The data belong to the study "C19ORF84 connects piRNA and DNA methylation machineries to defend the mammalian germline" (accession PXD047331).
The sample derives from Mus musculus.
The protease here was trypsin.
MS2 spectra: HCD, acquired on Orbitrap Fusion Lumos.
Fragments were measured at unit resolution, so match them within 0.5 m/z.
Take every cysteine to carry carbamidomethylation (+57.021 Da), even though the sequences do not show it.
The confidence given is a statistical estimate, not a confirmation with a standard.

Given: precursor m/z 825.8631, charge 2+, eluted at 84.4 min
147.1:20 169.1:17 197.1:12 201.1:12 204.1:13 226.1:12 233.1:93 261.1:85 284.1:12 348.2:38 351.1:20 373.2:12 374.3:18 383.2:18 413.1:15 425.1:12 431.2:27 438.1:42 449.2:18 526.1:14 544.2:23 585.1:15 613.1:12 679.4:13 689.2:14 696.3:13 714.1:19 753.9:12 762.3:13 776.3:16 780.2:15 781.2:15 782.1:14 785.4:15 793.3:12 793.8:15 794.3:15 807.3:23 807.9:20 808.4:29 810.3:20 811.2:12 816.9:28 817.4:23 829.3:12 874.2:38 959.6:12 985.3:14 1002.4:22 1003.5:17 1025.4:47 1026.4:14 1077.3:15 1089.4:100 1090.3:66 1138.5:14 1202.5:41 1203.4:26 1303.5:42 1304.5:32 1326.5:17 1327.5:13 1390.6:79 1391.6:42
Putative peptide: M[+15.9949]LSTLSQCEFSM[+15.9949]GK (99%)
Modified residues: oxidation on M1 and oxidation on M12
Molecular formula: C67H111N17O25S3
Theoretical neutral mass: 1649.7099 Da
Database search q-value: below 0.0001
Source protein: THO complex subunit 7 homolog (Thoc7, Q7TMY4)
Observed mass: 1649.712 Da
Fragment matches: y1 (147.1), y2 (204.1), a2 (233.1), b2 (261.1), b3 (348.2), y3 (351.1), b4-H2O (431.2), y4 (438.1), b4 (449.2), b5-H2O (544.2), y5 (585.1), y6 (714.1), precursor-H2O 2+ (816.9), y7 (874.2), y8 (1002.4), y8 13C (1003.5), y9 (1089.4), y9 13C (1090.3), y10 (1202.5), y10 13C (1203.4), y11 (1303.5), y11 13C (1304.5), y12 (1390.6), y12 13C (1391.6)